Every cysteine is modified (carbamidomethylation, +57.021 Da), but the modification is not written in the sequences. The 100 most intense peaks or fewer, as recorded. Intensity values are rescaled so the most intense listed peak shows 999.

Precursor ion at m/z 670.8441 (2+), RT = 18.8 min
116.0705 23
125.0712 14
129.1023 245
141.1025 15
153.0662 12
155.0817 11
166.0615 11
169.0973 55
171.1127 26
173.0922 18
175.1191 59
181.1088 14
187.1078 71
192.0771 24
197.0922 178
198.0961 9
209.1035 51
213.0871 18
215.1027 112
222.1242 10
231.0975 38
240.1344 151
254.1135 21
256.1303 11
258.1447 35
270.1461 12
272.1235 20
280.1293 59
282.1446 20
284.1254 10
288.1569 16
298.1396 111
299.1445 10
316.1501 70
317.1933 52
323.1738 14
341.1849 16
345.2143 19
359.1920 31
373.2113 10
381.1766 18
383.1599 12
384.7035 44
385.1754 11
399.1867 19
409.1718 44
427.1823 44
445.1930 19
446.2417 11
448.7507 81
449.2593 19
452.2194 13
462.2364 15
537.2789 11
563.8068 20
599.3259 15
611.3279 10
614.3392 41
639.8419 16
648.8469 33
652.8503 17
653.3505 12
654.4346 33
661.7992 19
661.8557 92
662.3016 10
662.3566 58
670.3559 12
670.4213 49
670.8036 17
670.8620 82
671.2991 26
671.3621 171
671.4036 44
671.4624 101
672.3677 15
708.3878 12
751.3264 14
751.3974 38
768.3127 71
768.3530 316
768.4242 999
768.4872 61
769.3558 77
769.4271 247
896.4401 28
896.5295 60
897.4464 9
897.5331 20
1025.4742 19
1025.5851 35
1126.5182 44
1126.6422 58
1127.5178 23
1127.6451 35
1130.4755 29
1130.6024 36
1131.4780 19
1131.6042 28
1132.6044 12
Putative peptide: [Acetyl]-TATEKPGPAEAAR (prob. 0.99)
PTMs: acetylation on the N-terminus; Molecular formula: C56H93N17O21; Theoretical neutral mass: 1339.6732 Da; Backbone bonds with an ion: 6 of 12; Taxon: Homo sapiens; Neutral mass: 1339.674 Da; Order not shown by the fragments: T1-A2, P6-E10
Assignments:
- b2-H2O+, 197.0922
- b2+, 215.1027
- b3-H2O+, 298.1396
- y9++, 448.7507
- a2+, 187.1078
- b3+, 316.1501
- y1+, 175.1191
- y3+, 317.1933
- y8++, 384.7035
- b4-H2O+, 427.1823
- int. TEK, 359.1920
- a1+, 116.0705
- int. AEA-H2O, 254.1135
- int. AEA, 272.1235
- b4+, 445.1930
- a3+, 288.1569
- int. TEK-H2O, 341.1849
- int. PGPA, 323.1738
- b3-H2O+ M+1, 299.1445
- b2-H2O+ M+1, 198.0961

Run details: Source organism: Homo sapiens. Recorded for this sample: clinical group: histologically normal; time: adult; material: adrenal gland; extract: SDS-PAGE gel protein fractionation; method: gel fractionation, LTQ Orbitrap Elite; fraction: 14. The proteins underwent trypsin digestion. Fragmentation = HCD.